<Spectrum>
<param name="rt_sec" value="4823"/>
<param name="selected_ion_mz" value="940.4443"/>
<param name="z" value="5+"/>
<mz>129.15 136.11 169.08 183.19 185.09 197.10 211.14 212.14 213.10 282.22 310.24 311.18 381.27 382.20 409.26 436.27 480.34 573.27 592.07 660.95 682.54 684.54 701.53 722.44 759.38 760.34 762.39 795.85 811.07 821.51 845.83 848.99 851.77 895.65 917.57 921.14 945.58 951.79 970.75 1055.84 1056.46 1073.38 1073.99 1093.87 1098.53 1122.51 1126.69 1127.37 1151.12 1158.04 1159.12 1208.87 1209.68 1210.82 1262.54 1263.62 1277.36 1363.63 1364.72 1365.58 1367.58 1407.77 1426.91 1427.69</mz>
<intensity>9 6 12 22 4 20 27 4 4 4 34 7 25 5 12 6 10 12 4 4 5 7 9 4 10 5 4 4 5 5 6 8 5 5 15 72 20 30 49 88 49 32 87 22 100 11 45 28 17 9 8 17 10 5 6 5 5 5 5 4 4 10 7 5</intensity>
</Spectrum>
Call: VPLVAPEDLRDDVIENAPTTHTEEYSGEEKTWMWWHNFR
How sure: firm
Not ruled out: none found
Calculated mass: 4697.1921 Da
Matched intensity: 39%
Bond coverage: 17 of 38
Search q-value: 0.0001
Protein's organism: Mus musculus
Measured neutral mass: 4697.185 Da
Residues the ladder does not order: V1-P2, P6-D8, L9-D12, V13-I14, E15-A17, P18-T20, H21-T22, E23-E28, E29-K30, W32-M33, N37-R39
Fragment matches: 1073.99 [b20^2], 1056.46 [y25^3], 310.24 [b3], 951.79 [y22^3], 381.27 [a4], 1093.87 [y26^3 or y16^2], 945.58 [y6], 197.10 [b2], 409.26 [b4], 169.08 [a2], 573.27 [y4], 759.38 [y5], 480.34 [b5], 1158.04 [y17^2], 701.53 [b13-18^2], 1426.91 [y22^2], 136.11 [immonium Y], 1262.54 [y8], 436.27 [y3], 1263.62 [y8 isotope], 760.34 [y5 isotope], 811.07 [y11^2], 821.51 [b8], 1363.63 [y9], 682.54 [y9^2], 660.95 [b12^2], 282.22 [a3]

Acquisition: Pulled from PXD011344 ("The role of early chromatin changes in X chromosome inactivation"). Organism: Mus musculus. Sample conditions: strain: TX1072 female embryonic stem cell line or derived clone; material: embryonic stem cell nuclear extract; extract: anti-FLAG immunoprecipitation, on-bead digest. The digesting enzyme was trypsin. Instrument used: Orbitrap Fusion. Fragmentation used: HCD. The fragment scans are low resolution (about ±0.5 m/z).